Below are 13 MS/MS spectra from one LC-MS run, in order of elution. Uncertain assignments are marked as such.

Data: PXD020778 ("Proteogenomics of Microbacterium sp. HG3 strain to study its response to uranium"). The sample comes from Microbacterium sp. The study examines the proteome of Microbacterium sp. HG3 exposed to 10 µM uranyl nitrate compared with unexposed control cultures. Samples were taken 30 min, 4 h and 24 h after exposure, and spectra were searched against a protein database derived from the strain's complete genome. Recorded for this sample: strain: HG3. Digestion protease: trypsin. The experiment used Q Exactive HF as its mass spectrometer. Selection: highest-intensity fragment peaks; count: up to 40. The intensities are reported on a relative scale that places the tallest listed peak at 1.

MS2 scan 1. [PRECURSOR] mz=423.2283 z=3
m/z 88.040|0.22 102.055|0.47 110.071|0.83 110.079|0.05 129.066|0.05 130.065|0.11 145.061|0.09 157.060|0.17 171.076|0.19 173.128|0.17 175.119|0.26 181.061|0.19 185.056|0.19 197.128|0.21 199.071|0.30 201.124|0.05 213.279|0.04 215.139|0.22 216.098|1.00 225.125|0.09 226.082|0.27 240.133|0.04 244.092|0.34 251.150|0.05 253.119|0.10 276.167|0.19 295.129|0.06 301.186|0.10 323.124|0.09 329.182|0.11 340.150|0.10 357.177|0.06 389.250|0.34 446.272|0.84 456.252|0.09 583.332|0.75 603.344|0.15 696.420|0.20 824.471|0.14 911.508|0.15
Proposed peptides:
1. NELSGALHGLTR [99%]
Fragment assignments:
imm. E: 102.06
imm. H: 110.07
internal-GA: 129.07
internal-SG: 145.06
internal-LS-28: 173.13
y1: 175.12
internal-LT-18: 197.13
internal-LS: 201.12
internal-LT: 215.14
a2: 216.10
b2-18: 226.08
b2: 244.09
internal-LH: 251.15
y2: 276.17
a3: 329.18
b3-17: 340.15
b3: 357.18
y3: 389.25
y4: 446.27
y9(2+): 456.25
y5: 583.33
y6: 696.42
y8: 824.47
y9: 911.51

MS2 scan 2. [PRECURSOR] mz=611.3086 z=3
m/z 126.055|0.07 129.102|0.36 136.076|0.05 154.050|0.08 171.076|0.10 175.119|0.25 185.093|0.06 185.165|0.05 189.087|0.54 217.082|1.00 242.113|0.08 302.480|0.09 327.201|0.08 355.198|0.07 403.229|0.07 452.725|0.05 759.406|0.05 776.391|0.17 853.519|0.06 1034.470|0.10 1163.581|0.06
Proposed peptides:
1. SEVPSGLKEEPFELDR [90%]
Fragment assignments:
y1: 175.12
internal-PS: 185.09
a2: 189.09
b2: 217.08
internal-PSG: 242.11
internal-PSGL: 355.20
y3: 403.23
y6: 776.39
y8: 1034.47

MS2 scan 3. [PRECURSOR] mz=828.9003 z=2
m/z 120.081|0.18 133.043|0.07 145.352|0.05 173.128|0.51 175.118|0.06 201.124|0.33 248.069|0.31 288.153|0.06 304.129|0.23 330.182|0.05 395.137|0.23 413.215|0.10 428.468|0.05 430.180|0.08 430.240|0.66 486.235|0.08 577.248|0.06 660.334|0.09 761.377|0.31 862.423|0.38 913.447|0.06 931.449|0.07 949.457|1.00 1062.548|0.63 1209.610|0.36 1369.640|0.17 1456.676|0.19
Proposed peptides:
1. SISC(cam)FLSTTTEPGTR [99%]
Fragment assignments:
imm. F: 120.08
imm. C(cam): 133.04
a2: 173.13
y1: 175.12
b2: 201.12
internal-SC(cam): 248.07
b3: 288.15
internal-SC(cam)F: 395.14
y4-17: 413.22
b4-18: 430.18
y4: 430.24
b5-18: 577.25
y6: 660.33
y7: 761.38
y8: 862.42
y9-18: 931.45
y9: 949.46
y10: 1062.55
y11: 1209.61
y12: 1369.64
y13: 1456.68

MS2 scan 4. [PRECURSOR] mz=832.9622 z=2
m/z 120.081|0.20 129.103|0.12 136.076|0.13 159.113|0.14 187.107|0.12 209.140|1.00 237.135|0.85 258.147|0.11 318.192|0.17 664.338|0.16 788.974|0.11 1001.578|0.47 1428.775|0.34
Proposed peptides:
1. HVVGGVDPQGVALAAFK [60%]
2. something unlisted [40%]
Fragment assignments:
imm. F: 120.08
y1-18: 129.10
a2: 209.14
b2: 237.14
b3-18: 318.19
b7: 664.34
y10: 1001.58
y15: 1428.78

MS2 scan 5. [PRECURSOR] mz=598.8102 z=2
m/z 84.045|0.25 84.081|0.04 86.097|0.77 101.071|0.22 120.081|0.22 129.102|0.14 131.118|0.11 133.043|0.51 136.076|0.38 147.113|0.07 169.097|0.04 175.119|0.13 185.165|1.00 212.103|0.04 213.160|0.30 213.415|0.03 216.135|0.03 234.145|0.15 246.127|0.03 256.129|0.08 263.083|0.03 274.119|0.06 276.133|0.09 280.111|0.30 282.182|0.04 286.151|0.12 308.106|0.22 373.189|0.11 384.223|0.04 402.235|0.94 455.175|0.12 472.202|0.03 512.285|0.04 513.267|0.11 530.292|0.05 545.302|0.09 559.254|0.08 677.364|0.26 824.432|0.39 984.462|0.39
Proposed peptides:
1. VLC(cam)FFQPASK [99%]
Fragment assignments:
imm. Q-17: 84.05
imm. K-17: 84.08
imm. L/I: 86.10
imm. Q: 101.07
imm. F: 120.08
y1-18: 129.10
imm. C(cam): 133.04
y1: 147.11
internal-PA: 169.10
a2: 185.17
b2: 213.16
y2-18: 216.14
y2: 234.15
internal-PAS: 256.13
internal-FQ: 276.13
internal-C(cam)F-28: 280.11
internal-C(cam)F: 308.11
b3: 373.19
y4-18: 384.22
y4: 402.24
internal-C(cam)FF: 455.18
y5-18: 512.29
y5-17: 513.27
y5: 530.29
y6: 677.36
y7: 824.43
y8: 984.46

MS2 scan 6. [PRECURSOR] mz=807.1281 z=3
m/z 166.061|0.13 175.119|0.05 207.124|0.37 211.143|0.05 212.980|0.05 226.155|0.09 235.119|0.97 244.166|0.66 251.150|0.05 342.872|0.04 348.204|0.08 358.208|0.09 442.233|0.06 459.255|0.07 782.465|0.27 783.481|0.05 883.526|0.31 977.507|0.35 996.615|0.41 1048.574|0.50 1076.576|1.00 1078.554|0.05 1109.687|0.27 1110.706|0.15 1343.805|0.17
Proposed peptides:
1. RVELTSYAGVPHLITPIITNPK [90%]
Fragment assignments:
internal-PH-28: 207.12
internal-PI: 211.14
y2-18: 226.16
internal-PH: 235.12
y2: 244.17
internal-HL: 251.15
internal-PHL: 348.20
y3: 358.21
y4-17: 442.23
y4: 459.26
y7: 782.47
y8: 883.53
b9: 977.51
y9: 996.62
a10: 1048.57
b10: 1076.58
y10: 1109.69
y12: 1343.81

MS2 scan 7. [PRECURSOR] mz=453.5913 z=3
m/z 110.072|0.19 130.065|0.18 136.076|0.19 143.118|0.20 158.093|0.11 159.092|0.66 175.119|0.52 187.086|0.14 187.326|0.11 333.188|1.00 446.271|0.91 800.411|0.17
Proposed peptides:
1. YLHSLWLLSAR [90%]
Fragment assignments:
imm. H: 110.07
imm. Y: 136.08
y1-17: 158.09
imm. W: 159.09
y1: 175.12
y3: 333.19
y4: 446.27
b6: 800.41

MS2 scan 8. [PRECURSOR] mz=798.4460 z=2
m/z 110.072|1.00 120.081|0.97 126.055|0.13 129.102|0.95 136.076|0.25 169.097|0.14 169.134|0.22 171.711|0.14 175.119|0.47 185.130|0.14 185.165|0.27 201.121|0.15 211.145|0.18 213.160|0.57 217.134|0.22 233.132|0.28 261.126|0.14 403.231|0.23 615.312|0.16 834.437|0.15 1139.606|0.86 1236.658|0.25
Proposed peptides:
1. LVFPPASGVLPDLDR [90%]
Fragment assignments:
imm. F: 120.08
internal-PA: 169.10
y1: 175.12
a2: 185.17
internal-LP: 211.15
b2: 213.16
y3: 403.23
y5: 615.31
y11: 1139.61
y12: 1236.66

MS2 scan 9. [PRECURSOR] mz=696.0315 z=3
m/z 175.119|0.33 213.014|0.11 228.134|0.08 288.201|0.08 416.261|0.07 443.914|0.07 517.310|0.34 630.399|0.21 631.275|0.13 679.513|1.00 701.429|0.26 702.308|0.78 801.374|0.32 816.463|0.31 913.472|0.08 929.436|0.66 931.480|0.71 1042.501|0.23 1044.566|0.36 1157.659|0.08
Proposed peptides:
1. RTDEEAVQLLDDALTQLR [99%]
Fragment assignments:
y1: 175.12
internal-VQ: 228.13
y2: 288.20
y3: 416.26
y4: 517.31
y5: 630.40
b5: 631.28
y6: 701.43
b6: 702.31
b7: 801.37
y7: 816.46
y8-18: 913.47
b8: 929.44
y8: 931.48
b9: 1042.50
y9: 1044.57
y10: 1157.66

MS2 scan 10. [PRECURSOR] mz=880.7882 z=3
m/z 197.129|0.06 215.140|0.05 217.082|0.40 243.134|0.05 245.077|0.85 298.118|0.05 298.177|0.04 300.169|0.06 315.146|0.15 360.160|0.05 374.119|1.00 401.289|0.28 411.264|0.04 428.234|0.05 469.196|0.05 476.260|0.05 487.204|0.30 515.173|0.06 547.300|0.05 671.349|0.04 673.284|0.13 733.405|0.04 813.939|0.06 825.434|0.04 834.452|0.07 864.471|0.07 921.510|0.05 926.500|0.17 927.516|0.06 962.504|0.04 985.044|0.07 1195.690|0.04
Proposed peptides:
1. DEELWNLVSPFDLRPQGQDIIR [60%]
2. DEELWQLTAPFDLRPQGQDIIR [25%]
More than one sequence is compatible with the scan.
Fragment assignments, assuming the first:
internal-EL-28: 215.14
a2: 217.08
internal-EL: 243.13
b2: 245.08
internal-LW: 300.17
b3: 374.12
y3: 401.29
b4-18: 469.20
b4: 487.20
b5: 673.28
y8: 926.50
y16(2+): 927.52
y10: 1195.69

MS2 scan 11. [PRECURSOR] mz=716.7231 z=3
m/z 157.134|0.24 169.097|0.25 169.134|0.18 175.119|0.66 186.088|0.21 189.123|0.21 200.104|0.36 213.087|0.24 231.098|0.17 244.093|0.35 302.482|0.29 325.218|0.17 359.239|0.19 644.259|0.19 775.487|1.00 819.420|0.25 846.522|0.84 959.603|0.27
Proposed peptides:
1. QIM(ox)QGSVTEAQLAGFLVALR [90%]
Fragment assignments:
y1: 175.12
internal-QG: 186.09
internal-AQ: 200.10
internal-TE-18: 213.09
internal-TE: 231.10
y3: 359.24
y7: 775.49
y8: 846.52
y9: 959.60

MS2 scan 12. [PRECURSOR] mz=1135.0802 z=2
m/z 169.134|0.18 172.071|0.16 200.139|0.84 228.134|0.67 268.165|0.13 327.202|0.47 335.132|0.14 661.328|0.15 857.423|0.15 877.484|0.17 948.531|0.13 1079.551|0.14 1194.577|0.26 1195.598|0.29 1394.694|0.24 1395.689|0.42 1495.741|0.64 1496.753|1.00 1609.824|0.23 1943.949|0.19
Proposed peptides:
1. NLVGNYITSLDMAGC(cam)SVTLLK [90%]
Fragment assignments:
internal-GN: 172.07
a2: 200.14
b2: 228.13
b3: 327.20
internal-GNY: 335.13
b6: 661.33
y8: 877.48
y9: 948.53
y10: 1079.55
y11: 1194.58
y13: 1394.69
y14: 1495.74
y14 13C: 1496.75

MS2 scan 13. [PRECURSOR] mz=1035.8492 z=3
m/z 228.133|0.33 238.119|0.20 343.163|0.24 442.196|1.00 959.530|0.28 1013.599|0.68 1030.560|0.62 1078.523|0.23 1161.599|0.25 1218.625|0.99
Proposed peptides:
1. GVADPTGADPLVEYEM(ox)LLGMATGQAEAVRK [60%]
2. something unlisted [40%]
Fragment assignments:
b3: 228.13
b4: 343.16
internal-PTGAD: 442.20
y9: 959.53
y10: 1030.56
y11: 1161.60
y12: 1218.63